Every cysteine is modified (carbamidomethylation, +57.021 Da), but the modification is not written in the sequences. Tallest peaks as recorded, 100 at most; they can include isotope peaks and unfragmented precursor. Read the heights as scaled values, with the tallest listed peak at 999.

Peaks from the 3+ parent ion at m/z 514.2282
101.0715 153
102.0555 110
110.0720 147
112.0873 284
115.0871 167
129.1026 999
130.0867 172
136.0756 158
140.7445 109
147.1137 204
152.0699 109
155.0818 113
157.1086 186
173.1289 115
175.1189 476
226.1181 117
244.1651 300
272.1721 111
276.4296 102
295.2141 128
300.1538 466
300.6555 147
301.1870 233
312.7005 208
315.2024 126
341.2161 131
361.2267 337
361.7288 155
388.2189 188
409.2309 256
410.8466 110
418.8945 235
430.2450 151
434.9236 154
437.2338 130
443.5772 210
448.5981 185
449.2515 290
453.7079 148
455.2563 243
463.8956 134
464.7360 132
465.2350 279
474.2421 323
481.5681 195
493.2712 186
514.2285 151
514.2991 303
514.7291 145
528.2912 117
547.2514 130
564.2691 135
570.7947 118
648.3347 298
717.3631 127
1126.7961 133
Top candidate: no confident match
Measured neutral mass: 1539.663 Da

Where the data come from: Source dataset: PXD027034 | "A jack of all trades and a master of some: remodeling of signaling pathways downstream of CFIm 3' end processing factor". organism=Homo sapiens. Experimental condition: material: cultured cells (cell line). Which instrument? Q Exactive HF.